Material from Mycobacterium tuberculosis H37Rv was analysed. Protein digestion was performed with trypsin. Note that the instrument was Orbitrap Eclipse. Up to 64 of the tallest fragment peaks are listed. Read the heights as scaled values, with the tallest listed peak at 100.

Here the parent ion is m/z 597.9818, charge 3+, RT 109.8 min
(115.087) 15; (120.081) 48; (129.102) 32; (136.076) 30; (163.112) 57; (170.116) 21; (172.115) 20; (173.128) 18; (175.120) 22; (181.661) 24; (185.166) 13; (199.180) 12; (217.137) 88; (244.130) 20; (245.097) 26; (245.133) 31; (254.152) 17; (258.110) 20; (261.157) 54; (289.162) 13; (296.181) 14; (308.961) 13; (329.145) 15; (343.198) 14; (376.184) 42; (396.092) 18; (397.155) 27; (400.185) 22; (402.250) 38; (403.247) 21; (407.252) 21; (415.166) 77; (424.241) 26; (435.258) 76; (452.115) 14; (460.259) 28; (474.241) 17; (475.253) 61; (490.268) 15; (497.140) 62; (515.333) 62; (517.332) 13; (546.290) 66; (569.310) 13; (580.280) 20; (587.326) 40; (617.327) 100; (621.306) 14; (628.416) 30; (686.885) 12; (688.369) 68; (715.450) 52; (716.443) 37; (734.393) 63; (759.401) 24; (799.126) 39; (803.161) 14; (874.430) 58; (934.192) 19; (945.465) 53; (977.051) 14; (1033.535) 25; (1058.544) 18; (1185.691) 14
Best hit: MILTGAFLADAAAAVDNK
Confidence: near certain, 99%
Modified residues: none
Formula: C79H130N20O25S
Calculated mass: 1790.9237 Da
Precursor error: -0.1 ppm
From protein: Conserved protein (Rv3747, O69714)
Residues: 1-18
Taxon: Mycobacterium tuberculosis
Observed mass: 1790.924 Da
Stretches of unproven order: M1-I2, L3-A6, N17-K18
Ion assignments:
(115.087) 15 = unknown; (120.081) 48 = immonium F; (129.102) 32 = y1-H2O; (136.076) 30 = unknown; (163.112) 57 = unknown; (170.116) 21 = unknown; (172.115) 20 = unknown; (173.128) 18 = unknown; (175.120) 22 = unknown; (181.661) 24 = unknown; (185.166) 13 = unknown; (199.180) 12 = unknown; (217.137) 88 = a2; (244.130) 20 = y2-NH3; (245.097) 26 = unknown; (245.133) 31 = b2; (254.152) 17 = unknown; (258.110) 20 = internal-ADA; (261.157) 54 = y2; (289.162) 13 = unknown; (296.181) 14 = unknown; (308.961) 13 = unknown; (329.145) 15 = internal-VDN; (343.198) 14 = internal-LTGA; (376.184) 42 = y3; (396.092) 18 = unknown; (397.155) 27 = unknown; (400.185) 22 = internal-AVDN; (402.250) 38 = unknown; (403.247) 21 = unknown; (407.252) 21 = unknown; (415.166) 77 = unknown; (424.241) 26 = unknown; (435.258) 76 = unknown; (452.115) 14 = unknown; (460.259) 28 = unknown; (474.241) 17 = unknown; (475.253) 61 = y4; (490.268) 15 = unknown; (497.140) 62 = unknown; (515.333) 62 = unknown; (517.332) 13 = unknown; (546.290) 66 = y5; (569.310) 13 = b6-H2O; (580.280) 20 = unknown; (587.326) 40 = b6; (617.327) 100 = y6; (621.306) 14 = unknown; (628.416) 30 = unknown; (686.885) 12 = unknown; (688.369) 68 = y7; (715.450) 52 = unknown; (716.443) 37 = unknown; (734.393) 63 = b7; (759.401) 24 = y8; (799.126) 39 = unknown; (803.161) 14 = unknown; (874.430) 58 = y9; (934.192) 19 = unknown; (945.465) 53 = y10; (977.051) 14 = unknown; (1033.535) 25 = b10; (1058.544) 18 = y11; (1185.691) 14 = unknown